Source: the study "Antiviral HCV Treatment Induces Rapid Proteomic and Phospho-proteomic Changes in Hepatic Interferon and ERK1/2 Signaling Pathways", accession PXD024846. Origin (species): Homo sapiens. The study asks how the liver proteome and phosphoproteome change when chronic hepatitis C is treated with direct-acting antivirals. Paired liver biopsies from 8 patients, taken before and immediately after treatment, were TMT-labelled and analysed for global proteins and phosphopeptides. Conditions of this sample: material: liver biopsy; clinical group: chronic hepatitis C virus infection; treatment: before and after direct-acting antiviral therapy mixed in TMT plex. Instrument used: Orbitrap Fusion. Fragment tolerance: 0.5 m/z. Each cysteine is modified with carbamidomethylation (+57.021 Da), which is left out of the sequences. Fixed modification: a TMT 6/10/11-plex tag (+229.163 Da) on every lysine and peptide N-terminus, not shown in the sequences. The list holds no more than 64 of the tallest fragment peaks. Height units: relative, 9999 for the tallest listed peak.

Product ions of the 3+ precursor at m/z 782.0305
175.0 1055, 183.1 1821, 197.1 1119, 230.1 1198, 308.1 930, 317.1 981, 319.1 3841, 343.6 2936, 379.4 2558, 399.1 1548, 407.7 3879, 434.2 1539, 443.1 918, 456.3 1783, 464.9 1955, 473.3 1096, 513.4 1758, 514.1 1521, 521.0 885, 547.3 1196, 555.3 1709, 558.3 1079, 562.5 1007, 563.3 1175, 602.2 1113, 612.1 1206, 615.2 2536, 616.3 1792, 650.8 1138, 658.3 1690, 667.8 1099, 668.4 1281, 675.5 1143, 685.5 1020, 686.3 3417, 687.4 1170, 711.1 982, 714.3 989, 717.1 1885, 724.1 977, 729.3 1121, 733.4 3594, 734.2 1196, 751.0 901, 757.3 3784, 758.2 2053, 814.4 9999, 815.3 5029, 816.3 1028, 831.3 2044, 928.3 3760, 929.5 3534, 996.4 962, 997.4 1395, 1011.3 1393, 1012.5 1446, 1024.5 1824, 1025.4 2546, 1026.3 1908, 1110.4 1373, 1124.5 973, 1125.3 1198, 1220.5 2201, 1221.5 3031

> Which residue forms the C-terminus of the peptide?
Arginine (R).

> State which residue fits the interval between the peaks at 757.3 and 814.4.
Observed difference: 57.1. Matching residue: glycine (G). Residue mass: 57.0.

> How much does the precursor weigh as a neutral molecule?
Take the m/z, subtract 1.00728, multiply what remains by 3, and you get 2343.070 Da.

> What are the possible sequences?
SPSGGAAGPLLT(ph)PSQS(ph)LDGSR, 95%

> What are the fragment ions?
b8 = 814.4; b8 13C = 815.3; b8++ = 407.7; y3 = 319.1; b7 = 757.3; y9-H3PO4 = 928.3; b6 = 686.3; b5 = 615.2; b7 13C = 758.2; y8-H3PO4 = 831.3; y9 = 1026.3; b10 = 1024.5; y10-H3PO4++ = 555.3; a6 = 658.3; y4 = 434.2; y12-H3PO4++ or b6-H2O = 668.4; y5 = 547.3; b6 13C = 687.4; b12-H2O++ = 650.8; a7 = 729.3; a3 = 473.3; b4 = 558.3; y1 = 175.0; y6 = 714.3; b1 = 317.1

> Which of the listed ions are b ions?
b1, b4, b5, b6, b7, b8 and b10.

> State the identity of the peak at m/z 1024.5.
m/z 1024.5, ion b10, the first 10 residues (SPSGGAAGPL), charge 1+.

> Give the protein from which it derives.
BTB/POZ domain-containing protein KCTD12 (KCTD12, Q96CX2), residues 185 to 205.